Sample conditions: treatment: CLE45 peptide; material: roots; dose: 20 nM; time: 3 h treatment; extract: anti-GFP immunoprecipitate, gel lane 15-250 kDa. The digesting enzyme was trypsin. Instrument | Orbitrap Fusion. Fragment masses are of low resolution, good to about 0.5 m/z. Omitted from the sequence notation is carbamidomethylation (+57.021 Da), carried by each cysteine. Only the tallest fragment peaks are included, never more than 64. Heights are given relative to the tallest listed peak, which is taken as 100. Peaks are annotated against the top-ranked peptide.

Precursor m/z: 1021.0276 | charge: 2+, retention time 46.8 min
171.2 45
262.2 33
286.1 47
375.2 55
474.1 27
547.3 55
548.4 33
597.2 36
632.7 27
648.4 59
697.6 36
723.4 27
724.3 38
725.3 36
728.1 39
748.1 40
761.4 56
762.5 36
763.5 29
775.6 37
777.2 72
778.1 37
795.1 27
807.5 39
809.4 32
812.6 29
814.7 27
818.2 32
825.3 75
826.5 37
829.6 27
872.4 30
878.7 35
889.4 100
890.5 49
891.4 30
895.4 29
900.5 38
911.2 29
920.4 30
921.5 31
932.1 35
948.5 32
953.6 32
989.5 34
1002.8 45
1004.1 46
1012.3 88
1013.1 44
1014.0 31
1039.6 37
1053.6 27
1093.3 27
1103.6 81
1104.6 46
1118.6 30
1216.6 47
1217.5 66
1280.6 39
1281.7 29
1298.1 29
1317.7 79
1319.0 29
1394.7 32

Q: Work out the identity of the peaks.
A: 262.2 -> y2 +DK, 375.2 -> y3 +L, 547.3 -> y5 +GD, 648.4 -> y6 +T, 761.4 -> y7 +L, 889.4 -> y8 +Q, 1103.6 -> y10 +TL, 1216.6 -> y11 +I, 1317.7 -> y12 +T, 728.1 -> y13^2+ +H, 878.7 -> y16^2+ +VSD, 171.2 -> b2 +AV, 286.1 -> b3 +D, 724.3 -> b7, 825.3 -> b8 +T, 1039.6 -> b10 +IT, 1280.6 -> b12 +LQ, 920.4 -> b9-H2O, 1012.3 -> p-H2O^2+, 826.5 -> b8 isotope, 890.5 -> y8 isotope, 1104.6 -> y10 isotope, 1281.7 -> b12 isotope

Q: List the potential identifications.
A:
1. AVDVSDHTITLQLTGDLDK [99%]